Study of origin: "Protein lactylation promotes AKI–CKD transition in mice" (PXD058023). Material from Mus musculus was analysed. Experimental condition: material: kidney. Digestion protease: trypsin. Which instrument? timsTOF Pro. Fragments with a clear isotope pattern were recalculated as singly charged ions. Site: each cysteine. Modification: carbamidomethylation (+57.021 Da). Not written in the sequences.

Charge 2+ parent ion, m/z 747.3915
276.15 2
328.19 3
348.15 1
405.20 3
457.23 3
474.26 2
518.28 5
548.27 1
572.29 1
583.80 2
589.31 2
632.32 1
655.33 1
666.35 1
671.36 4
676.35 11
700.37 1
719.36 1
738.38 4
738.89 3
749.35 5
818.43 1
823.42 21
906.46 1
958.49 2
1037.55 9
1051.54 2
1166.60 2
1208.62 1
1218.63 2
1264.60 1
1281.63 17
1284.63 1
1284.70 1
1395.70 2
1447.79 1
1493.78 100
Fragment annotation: y(2) 276.15, y(3) 405.20, y(4) 518.28, y(5) 589.31, y(6) 676.35, y(7) 823.42, y(8) 1037.55, y(9) 1166.60, y(9)++ 583.80, y(10) 1281.63, b(3) 328.19, b(4) 457.23, b(5) 671.36, b(6) 818.43, b(10) 1218.63, y(5)-NH3 572.29, y(10)-NH3 1264.60, b(8)-H2O 958.49, prec-H2O++ 738.38, prec 1493.78
Hits: {"VIDEK(hib)FSALEEK": "fairly confident, 90%"}
Mods: hydroxyisobutyrylation on K5 | Calculated monoisotopic mass: 1492.7661 Da | Precursor error: +1.6 ppm | Explained intensity: 88% | Bonds covered: 9 of 11 | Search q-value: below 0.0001 | From protein: Myomegalin (Pde4dip, Q80YT7) | Organism: Mus musculus | Precursor neutral mass: 1492.768 Da